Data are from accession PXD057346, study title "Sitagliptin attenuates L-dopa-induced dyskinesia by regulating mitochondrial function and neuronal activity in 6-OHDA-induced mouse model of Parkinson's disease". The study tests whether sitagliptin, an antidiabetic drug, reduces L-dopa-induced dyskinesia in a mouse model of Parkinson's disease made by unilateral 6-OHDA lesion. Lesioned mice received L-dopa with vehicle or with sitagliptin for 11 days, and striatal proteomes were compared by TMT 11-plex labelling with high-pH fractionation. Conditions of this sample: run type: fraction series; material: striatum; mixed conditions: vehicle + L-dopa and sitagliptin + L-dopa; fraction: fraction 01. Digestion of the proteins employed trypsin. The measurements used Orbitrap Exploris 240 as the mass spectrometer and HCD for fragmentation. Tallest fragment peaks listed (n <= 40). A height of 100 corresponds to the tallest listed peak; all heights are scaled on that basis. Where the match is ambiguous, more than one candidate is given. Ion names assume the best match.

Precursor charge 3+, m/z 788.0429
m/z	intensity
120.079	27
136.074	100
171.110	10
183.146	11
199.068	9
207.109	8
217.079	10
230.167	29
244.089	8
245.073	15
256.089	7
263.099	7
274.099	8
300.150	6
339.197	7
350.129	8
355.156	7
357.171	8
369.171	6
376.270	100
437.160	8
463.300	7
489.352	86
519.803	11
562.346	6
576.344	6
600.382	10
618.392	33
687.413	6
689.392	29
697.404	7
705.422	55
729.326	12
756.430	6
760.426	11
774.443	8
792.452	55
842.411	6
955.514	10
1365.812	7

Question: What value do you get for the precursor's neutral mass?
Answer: 2361.107 Da; that is (m/z − 1.00728) times 3.

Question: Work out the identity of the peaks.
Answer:
y1	376.270
y2	489.352
y3	618.392
y4	705.422
y5	792.452
y6	955.514
b2	171.110
b3	300.150
b7	729.326
b8	842.411
y3-H2O	600.382
y4-H2O	687.413
y5-H2O	774.443
b4-H2O	369.171
ES-H2O internal	199.068
ES internal	217.079
QD internal	244.089
DE internal	245.073
GES-H2O internal	256.089
FD internal	263.099
GES internal	274.099
SFD internal	350.129
QDL internal	357.171
SSFD internal	437.160
Imm-F	120.079
Imm-Y	136.074
intact tag	230.167

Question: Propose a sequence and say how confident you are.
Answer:
1. LGESVQDLSSFDEYSSELK(+229.16), probability 99%

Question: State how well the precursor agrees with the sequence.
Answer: With a calculated m/z of 788.0548, the error comes to -15.1 ppm.

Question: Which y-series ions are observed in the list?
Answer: y1, y2, y3, y4, y5 and y6.

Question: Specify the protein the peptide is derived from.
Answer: V-type proton ATPase subunit H (Atp6v1h, Q8BVE3), residues 342 to 360.